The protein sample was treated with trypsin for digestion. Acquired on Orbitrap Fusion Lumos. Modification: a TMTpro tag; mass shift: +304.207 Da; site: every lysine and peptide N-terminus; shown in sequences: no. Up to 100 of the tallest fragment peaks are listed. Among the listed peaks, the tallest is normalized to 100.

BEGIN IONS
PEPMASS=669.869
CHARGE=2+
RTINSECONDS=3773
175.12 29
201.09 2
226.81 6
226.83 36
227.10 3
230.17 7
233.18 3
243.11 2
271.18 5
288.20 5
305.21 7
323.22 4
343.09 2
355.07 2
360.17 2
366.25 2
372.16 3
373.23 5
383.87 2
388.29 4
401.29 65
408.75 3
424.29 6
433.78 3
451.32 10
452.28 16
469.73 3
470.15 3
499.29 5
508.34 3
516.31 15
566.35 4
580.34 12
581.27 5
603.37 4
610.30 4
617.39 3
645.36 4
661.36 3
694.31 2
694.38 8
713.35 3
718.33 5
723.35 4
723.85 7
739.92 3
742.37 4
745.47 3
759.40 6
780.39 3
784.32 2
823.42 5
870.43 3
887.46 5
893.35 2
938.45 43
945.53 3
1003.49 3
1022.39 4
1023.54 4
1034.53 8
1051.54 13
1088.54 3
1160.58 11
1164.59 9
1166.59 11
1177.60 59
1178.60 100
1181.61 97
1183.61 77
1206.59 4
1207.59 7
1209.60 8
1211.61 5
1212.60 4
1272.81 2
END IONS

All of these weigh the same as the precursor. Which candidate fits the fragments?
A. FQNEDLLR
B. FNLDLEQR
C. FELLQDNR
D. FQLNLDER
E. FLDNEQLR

A, i.e. FQNEDLLR. Matches (b and y ions) = 13 for A, 3 for B, 3 for C, 5 for D and 5 for E.

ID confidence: 99%
Interpreted peaks:
175.12,y1
288.20,y2
401.29,y3
516.31,y4
645.36,y5
759.40,y6
887.46,y7
452.28,b1
580.34,b2
694.38,b3
823.42,b4
938.45,b5
1051.54,b6
271.18,y2-NH3
499.29,y4-NH3
742.37,y6-NH3
870.43,y7-NH3
424.29,a1
1023.54,a6
661.36,prec-NH3++
305.21,whole tag